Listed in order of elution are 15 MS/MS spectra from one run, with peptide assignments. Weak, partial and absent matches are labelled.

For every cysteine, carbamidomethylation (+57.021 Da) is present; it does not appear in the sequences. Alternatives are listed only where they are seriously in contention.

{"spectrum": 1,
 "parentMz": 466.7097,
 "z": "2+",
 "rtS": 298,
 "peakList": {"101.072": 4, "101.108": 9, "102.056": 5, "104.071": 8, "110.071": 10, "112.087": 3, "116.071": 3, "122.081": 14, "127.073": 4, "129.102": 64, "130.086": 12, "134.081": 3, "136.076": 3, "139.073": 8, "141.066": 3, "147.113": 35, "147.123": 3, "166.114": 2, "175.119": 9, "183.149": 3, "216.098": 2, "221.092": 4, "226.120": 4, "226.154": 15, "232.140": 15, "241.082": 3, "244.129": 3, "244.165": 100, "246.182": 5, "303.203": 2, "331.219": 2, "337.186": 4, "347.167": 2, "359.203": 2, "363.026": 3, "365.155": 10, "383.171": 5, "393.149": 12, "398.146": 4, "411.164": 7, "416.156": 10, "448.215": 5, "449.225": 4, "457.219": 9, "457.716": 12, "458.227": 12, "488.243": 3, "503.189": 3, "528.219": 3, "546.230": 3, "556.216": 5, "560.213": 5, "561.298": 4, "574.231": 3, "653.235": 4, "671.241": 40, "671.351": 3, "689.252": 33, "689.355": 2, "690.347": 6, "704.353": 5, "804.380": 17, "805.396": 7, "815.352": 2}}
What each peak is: 147.113 y1+ +K; 244.165 y2+ +P; 411.164 b4+; 574.231 b5+ +Y; 689.252 b6+ +D; 129.102 y1-H2O+; 130.086 y1-NH3+; 226.154 y2-H2O+; 393.149 b4-H2O+; 556.216 b5-H2O+; 671.241 b6-H2O+; 102.056 a1+; 546.230 a5+; 416.156 internal HYD; 503.189 internal SHYD; 101.108 K immonium; 110.071 H immonium; 136.076 Y immonium
Suggested sequence: EGSHYDPK (prob. 0.70)
Neutral mass: 931.405 Da

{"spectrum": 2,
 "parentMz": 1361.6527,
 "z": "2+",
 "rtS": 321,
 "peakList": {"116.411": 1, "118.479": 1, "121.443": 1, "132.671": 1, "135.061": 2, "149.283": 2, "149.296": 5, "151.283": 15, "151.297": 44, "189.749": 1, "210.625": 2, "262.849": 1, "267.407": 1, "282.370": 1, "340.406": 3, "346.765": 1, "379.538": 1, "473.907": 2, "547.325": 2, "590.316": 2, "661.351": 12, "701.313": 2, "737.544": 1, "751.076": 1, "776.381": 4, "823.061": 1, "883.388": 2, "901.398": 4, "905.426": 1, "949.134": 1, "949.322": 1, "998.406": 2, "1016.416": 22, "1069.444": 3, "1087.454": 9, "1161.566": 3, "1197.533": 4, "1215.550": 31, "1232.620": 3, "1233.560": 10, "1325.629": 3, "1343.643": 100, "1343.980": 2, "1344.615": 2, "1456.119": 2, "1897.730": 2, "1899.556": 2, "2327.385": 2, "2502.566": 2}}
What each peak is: nothing assigned
Suggested sequence: unidentified
Neutral mass: 2721.291 Da

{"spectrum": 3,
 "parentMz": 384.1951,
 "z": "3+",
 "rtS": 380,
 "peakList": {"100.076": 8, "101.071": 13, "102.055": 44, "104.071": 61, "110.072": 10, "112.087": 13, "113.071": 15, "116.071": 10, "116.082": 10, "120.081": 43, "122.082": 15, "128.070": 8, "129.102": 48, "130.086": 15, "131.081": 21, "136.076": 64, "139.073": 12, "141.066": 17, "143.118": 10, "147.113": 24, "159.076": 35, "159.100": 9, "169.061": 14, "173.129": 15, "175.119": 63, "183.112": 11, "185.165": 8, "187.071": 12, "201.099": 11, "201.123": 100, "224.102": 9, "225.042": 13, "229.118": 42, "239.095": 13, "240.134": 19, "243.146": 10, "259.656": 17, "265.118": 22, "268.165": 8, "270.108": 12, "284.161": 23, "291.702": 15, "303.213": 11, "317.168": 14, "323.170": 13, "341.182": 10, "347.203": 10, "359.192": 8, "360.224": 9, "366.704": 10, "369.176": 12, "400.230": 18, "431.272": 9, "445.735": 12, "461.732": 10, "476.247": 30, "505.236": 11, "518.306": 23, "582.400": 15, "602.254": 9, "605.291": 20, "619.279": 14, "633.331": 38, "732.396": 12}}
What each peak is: nothing assigned
Suggested sequence: unidentified
Neutral mass: 1149.563 Da

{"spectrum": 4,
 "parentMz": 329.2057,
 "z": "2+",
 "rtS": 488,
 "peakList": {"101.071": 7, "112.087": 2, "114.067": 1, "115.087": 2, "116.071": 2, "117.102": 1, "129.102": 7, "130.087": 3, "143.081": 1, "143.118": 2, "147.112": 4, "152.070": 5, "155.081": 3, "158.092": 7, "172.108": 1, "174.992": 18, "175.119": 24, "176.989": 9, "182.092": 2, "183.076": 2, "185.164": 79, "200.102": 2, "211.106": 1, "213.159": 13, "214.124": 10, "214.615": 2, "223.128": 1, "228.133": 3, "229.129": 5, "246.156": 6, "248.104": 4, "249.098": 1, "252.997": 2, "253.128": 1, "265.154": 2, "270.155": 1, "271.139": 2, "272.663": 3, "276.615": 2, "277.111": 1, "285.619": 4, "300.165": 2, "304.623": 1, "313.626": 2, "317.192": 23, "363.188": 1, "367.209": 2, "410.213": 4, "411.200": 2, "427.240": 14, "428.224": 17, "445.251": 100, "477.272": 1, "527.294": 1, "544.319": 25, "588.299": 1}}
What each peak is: 175.119 y1+ +R; 246.156 y2+ +A; 445.251 y5+ +AAG; 223.128 y5++; 544.319 y6+ +V; 272.663 y6++; 213.159 b2+ +IV; 158.092 y1-NH3+; 229.129 y2-NH3+; 428.224 y5-NH3+; 214.615 y5-NH3++; 527.294 y6-NH3+; 185.164 a2+; 115.087 internal AA-CO; 143.081 internal AA; 200.102 internal AAG; 271.139 internal AAGA; 112.087 R-NH3 immonium
Suggested sequence: IVAAGAR (prob. 0.30)
Neutral mass: 656.397 Da

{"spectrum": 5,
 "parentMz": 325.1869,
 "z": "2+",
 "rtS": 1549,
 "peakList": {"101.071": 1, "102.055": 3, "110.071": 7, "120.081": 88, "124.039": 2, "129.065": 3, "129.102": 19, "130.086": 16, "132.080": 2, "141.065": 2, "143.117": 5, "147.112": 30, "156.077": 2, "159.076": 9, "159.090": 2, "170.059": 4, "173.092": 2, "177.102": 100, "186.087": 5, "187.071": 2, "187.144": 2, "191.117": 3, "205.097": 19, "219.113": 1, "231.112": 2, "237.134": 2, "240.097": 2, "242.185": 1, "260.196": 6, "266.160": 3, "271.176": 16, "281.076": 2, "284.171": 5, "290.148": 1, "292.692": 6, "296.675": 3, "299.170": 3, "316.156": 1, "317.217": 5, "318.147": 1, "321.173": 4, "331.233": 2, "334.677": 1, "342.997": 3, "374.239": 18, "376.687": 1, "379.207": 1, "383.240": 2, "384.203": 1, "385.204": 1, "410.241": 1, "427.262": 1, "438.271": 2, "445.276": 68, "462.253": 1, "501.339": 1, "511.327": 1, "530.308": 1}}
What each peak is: 147.112 y1+ +K; 260.196 y2+ +I; 317.217 y3+ +G; 374.239 y4+ +G; 445.276 y5+ +A; 296.675 y6++ +F; 205.097 b2+ +GF; 129.102 y1-H2O+; 130.086 y1-NH3+; 242.185 y2-H2O+; 177.102 a2+; 101.071 internal AG-CO; 129.065 internal AG; 186.087 internal AGG; 191.117 internal FA-CO; 219.113 internal FA; 299.170 internal AGGI; 120.081 F immonium
Suggested sequence: GFAGGIK (prob. 0.95)
Precursor mass error: -0.4 ppm | Bonds covered: 6 of 6 | Neutral mass: 648.359 Da

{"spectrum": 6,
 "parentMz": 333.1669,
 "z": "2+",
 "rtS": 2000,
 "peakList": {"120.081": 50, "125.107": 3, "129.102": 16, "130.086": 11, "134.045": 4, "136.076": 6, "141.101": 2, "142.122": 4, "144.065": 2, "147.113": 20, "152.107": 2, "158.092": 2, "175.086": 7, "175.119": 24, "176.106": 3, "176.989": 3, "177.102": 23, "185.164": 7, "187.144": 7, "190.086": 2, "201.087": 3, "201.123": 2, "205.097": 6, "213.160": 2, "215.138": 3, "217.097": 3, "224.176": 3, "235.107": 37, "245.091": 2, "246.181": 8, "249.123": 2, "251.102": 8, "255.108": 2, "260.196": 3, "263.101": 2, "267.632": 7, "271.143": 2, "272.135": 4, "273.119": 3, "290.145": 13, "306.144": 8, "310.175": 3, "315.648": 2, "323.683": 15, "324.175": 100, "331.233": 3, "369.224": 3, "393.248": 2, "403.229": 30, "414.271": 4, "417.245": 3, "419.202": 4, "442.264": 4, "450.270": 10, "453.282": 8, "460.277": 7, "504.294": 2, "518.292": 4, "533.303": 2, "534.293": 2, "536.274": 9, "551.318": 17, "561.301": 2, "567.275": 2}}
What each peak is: nothing assigned
Suggested sequence: no peptide assigned
Neutral mass: 664.319 Da

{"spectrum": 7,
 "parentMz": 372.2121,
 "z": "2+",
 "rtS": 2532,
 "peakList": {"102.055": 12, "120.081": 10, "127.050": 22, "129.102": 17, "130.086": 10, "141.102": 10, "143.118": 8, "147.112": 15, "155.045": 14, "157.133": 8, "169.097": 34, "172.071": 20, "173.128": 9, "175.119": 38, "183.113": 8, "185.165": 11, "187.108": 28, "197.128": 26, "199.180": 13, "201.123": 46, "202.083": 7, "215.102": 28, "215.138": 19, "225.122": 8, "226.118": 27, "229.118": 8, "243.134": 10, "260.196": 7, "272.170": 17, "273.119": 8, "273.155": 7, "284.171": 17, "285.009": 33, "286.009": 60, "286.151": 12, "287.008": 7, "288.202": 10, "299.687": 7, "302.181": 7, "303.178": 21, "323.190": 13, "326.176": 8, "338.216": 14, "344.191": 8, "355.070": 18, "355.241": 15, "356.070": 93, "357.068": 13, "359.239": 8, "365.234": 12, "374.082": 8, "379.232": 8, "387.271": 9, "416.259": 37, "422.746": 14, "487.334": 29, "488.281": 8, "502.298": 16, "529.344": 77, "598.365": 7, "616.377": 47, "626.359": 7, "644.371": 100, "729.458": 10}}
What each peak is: nothing assigned
Suggested sequence: none found
Neutral mass: 742.410 Da

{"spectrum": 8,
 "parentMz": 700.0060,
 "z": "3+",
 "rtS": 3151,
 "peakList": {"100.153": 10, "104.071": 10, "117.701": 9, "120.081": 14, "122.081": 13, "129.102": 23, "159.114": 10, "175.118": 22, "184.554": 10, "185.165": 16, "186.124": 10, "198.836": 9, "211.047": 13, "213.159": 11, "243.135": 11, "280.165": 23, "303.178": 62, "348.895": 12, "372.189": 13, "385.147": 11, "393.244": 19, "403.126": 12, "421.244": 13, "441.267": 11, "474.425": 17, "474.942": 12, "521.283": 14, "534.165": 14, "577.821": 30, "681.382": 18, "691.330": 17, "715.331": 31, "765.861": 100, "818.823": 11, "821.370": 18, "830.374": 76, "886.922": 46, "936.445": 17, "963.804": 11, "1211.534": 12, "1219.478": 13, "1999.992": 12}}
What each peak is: 175.118 y1+ +R; 303.178 y2+ +Q; 715.331 y13++; 765.861 y14++ +T; 830.374 y15++ +E; 886.922 y16++ +L; 936.445 y17++ +V; 821.370 y15-H2O++; 421.244 b4-H2O+; 185.165 internal VL-CO; 213.159 internal VL; 243.135 internal LE
Suggested sequence: EPVLETGGRPEASDEIDQR (prob. 0.90)
Precursor mass error: -0.6 ppm | Bonds covered: 7 of 18 | Neutral mass: 2096.996 Da

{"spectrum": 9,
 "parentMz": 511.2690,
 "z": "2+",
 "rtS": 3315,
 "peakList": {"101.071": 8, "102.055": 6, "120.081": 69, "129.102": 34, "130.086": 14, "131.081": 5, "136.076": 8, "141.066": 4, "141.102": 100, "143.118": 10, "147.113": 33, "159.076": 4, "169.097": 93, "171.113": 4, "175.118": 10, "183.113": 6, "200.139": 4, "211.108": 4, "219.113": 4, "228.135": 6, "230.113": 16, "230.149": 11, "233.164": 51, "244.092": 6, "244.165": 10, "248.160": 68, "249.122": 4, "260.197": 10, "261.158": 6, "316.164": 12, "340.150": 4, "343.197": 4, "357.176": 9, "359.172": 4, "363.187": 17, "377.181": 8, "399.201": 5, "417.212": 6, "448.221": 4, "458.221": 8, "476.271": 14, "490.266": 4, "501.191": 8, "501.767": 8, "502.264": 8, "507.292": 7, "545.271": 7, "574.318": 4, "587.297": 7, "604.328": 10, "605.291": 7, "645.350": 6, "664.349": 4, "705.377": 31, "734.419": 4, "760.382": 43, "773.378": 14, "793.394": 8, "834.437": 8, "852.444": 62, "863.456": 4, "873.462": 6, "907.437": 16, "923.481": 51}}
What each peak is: 147.113 y1+ +K; 507.292 y4+ +FNV; 734.419 y6+ +NI; 863.456 y7+ +E; 159.076 b2+ +AS; 129.102 y1-H2O+; 130.086 y1-NH3+; 343.197 y3-NH3+; 490.266 y4-NH3+; 141.066 b2-H2O+; 131.081 a2+; 502.264 parent-H2O++; 102.055 E immonium; 120.081 F immonium
Suggested sequence: ASENIFNVK (prob. 0.75)
Neutral mass: 1020.523 Da

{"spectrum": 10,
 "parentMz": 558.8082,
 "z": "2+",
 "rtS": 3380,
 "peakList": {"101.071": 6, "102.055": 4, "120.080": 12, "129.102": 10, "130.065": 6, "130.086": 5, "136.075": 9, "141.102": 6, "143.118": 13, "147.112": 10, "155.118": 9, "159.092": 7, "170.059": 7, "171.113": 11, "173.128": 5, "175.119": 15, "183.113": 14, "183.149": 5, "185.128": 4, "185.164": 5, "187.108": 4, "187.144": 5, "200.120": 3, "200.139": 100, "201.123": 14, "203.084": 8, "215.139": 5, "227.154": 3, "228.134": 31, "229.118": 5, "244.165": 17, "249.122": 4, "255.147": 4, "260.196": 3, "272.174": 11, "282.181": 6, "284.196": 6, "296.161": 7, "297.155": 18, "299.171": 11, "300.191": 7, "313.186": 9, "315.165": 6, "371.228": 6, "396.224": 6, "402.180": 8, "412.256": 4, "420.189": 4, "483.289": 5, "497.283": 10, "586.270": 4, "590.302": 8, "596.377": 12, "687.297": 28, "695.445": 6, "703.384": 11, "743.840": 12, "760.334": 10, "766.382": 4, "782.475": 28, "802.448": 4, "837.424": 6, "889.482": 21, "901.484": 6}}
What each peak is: nothing assigned
Suggested sequence: unassigned
Neutral mass: 1115.602 Da

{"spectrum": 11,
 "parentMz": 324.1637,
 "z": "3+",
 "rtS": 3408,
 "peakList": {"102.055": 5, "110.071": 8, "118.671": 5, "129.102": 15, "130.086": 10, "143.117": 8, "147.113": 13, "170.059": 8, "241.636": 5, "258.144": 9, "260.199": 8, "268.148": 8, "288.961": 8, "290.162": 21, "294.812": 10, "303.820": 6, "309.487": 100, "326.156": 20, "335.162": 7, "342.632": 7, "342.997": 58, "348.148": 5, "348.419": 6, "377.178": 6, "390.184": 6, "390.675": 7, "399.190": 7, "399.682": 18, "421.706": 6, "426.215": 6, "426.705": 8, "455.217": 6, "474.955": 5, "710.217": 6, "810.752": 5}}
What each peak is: nothing assigned
Suggested sequence: unidentified
Neutral mass: 969.469 Da

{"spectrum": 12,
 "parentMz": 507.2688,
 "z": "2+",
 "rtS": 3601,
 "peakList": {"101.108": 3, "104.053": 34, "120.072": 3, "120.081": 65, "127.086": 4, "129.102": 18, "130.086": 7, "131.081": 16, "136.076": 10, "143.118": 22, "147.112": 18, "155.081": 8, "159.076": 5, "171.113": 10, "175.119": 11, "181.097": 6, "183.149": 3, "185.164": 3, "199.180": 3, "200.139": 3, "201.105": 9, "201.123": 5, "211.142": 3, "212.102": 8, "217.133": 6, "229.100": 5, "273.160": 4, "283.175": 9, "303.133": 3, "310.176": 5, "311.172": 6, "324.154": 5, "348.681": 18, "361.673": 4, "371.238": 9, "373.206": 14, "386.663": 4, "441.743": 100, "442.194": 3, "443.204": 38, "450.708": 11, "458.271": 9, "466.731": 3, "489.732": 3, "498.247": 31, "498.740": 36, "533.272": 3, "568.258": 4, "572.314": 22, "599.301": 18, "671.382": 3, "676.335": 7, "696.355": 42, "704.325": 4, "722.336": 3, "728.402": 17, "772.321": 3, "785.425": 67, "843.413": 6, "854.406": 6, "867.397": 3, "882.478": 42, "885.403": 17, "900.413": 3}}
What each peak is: 147.112 y1+ +K; 373.206 y3+ +PE; 599.301 y5+ +PE; 696.355 y6+ +P; 348.681 y6++; 843.413 y7+ +F; 171.113 b2+ +GL; 129.102 y1-H2O+; 130.086 y1-NH3+; 143.118 a2+; 324.154 internal PPE; 101.108 K immonium; 120.081 F immonium
Suggested sequence: GLFPPEPEK (prob. 0.80)
Neutral mass: 1012.523 Da

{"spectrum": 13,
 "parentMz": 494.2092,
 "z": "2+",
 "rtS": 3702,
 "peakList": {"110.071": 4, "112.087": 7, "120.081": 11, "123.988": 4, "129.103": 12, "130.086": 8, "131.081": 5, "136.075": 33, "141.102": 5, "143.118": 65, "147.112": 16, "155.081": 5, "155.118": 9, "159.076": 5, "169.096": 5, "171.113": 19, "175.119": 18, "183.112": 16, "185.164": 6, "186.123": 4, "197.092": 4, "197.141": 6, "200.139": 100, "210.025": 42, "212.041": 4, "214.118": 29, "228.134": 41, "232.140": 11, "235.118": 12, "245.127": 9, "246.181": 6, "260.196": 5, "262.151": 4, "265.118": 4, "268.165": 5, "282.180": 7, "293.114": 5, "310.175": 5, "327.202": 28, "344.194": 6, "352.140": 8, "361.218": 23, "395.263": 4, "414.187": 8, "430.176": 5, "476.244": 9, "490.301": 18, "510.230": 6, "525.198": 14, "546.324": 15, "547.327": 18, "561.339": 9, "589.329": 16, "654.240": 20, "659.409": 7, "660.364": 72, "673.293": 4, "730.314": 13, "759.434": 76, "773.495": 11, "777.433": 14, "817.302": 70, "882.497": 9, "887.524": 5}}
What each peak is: nothing assigned
Suggested sequence: no confident match
Neutral mass: 986.404 Da

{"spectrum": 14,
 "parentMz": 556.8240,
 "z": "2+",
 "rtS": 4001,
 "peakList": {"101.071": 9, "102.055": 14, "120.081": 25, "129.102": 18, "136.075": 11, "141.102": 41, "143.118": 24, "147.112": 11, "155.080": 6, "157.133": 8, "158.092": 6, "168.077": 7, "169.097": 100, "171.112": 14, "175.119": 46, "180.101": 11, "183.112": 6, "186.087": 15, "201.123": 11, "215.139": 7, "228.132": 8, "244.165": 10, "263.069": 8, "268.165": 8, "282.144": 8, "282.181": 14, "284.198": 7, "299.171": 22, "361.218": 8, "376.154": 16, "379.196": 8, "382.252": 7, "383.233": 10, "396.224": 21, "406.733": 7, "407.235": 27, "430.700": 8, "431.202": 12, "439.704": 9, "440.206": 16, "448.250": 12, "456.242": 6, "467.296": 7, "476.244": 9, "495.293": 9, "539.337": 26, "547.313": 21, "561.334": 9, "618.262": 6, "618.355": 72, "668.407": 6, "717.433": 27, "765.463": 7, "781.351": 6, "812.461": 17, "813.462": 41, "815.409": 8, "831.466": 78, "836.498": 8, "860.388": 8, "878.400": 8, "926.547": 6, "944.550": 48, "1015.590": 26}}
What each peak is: 175.119 y1+ +R; 361.218 y3+ +VS; 448.250 y4+ +S; 561.334 y5+ +L; 618.355 y6+ +G; 831.466 y8+ +NV; 944.550 y9+ +I; 1015.590 y10+ +A; 169.097 b2+ +PA; 282.181 b3+ +I; 396.224 b4+ +N; 495.293 b5+ +V; 158.092 y1-NH3+; 813.462 y8-H2O+; 407.235 y8-H2O++; 926.547 y9-H2O+; 379.196 b4-NH3+; 141.102 a2+; 467.296 a5+; 143.118 internal GL-CO; 171.112 internal GL; 183.112 internal LS-H2O; 201.123 internal LS; 228.132 internal IN; 299.171 internal AIN
Suggested sequence: PAINVGLSVSR (prob. 0.90)
Precursor mass error: -1.4 ppm | Bonds covered: 9 of 10 | Neutral mass: 1111.633 Da

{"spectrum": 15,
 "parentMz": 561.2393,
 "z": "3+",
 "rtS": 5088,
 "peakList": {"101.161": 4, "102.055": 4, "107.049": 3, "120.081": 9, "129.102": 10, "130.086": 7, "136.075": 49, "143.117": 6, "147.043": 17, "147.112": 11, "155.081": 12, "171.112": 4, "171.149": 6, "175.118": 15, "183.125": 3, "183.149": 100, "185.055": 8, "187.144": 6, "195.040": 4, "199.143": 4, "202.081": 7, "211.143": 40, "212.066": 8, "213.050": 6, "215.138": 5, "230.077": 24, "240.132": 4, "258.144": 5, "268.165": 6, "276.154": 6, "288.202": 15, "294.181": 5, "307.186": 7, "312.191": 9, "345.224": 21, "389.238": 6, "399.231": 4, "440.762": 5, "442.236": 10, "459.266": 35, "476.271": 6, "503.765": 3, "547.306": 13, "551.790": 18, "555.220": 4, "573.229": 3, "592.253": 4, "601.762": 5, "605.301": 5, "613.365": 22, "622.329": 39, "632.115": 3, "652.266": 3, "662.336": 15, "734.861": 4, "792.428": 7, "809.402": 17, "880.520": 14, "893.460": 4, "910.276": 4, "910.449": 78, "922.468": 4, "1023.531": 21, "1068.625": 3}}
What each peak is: nothing assigned
Suggested sequence: unidentified
Neutral mass: 1680.696 Da

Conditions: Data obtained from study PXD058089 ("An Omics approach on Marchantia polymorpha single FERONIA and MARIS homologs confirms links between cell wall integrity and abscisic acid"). Species of origin: Marchantia polymorpha. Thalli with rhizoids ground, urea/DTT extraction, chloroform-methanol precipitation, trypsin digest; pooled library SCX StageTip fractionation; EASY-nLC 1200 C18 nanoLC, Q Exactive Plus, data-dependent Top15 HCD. Experimental condition: run type: fraction series; material: thallus with rhizoids; pooled conditions: Tak-1, Tak-2, Mpfer-1, Mpmri-1; extract: strong cation exchange fractionation; fraction: SCX fraction 6. Proteins were cut into peptides with trypsin. MS/MS on Q Exactive Plus, fragmentation by HCD.